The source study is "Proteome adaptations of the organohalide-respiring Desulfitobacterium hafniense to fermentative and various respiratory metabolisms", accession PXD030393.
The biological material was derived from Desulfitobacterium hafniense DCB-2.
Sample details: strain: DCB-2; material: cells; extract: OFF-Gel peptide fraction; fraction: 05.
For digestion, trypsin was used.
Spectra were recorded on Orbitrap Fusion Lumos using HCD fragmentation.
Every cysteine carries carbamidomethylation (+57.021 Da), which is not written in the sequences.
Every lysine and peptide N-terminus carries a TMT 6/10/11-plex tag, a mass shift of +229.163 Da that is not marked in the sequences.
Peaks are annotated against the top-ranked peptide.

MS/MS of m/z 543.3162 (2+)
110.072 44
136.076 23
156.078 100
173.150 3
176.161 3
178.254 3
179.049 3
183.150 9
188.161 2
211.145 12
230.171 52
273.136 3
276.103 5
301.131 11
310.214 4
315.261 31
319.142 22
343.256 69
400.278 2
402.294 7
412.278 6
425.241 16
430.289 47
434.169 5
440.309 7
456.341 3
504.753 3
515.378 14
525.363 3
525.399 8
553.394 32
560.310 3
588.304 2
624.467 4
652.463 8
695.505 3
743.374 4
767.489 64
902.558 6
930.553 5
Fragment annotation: 156.08 -> y1+, 319.14 -> y2+, 434.17 -> y3+, 743.37 -> y6+, 343.26 -> b1+, 440.31 -> b2+, 553.39 -> b3+, 652.46 -> b4+, 767.49 -> b5+, 930.55 -> b6+, 301.13 -> y2-H2O+, 315.26 -> a1+, 525.40 -> a3+, 624.47 -> a4+, 902.56 -> a6+, 183.15 -> internal-PL-CO, 211.15 -> internal-PL, 310.21 -> internal-PLV, 425.24 -> internal-PLVD, 588.30 -> internal-PLVDY, 110.07 -> imm(H), 136.08 -> imm(Y), 230.17 -> cleaved tag
First choice: LPLVDYH
Reliability: 0.99
Calculated monoisotopic mass: 1084.6120 Da; Mass error: +5.4 ppm; Matched intensity: 82%; Cleavages seen: 6 of 6; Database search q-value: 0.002; Protein's organism: Desulfitobacterium hafniense; Peptide ends: one end was not made by the enzyme; Residues whose order the peaks leave open: none